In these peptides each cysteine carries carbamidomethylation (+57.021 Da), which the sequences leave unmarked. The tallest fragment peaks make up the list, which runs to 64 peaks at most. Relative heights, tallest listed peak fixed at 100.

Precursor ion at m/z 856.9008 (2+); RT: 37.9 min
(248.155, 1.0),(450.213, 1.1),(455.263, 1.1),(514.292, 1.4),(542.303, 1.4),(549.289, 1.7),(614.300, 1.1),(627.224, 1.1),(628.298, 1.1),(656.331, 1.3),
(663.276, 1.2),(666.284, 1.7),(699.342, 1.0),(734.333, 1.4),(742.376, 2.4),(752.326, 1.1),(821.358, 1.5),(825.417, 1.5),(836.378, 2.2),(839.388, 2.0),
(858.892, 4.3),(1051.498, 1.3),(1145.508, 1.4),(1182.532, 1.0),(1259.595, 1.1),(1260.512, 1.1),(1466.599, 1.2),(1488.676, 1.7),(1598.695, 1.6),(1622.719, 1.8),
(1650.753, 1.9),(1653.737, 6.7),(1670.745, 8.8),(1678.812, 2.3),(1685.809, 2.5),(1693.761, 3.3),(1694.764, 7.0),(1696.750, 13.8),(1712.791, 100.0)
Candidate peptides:
  GGLNLSNWAGGDVSDTK with a sodium ion in place of a proton (+21.982 Da) (unlocalised) | toss-up, 40%
  none of these | toss-up, 60%
Observed mass: 1711.787 Da
Ion assignments: {"450.213": "y4", "455.263": "b5", "542.303": "b6", "549.289": "y5", "656.331": "b7", "734.333": "y14-H2O++", "1712.791": "p"}

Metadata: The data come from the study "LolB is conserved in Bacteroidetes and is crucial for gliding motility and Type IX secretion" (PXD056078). The origin of the sample is Flavobacterium johnsoniae. Protease used: trypsin. The mass spectrometer used for acquisition was timsTOF Pro.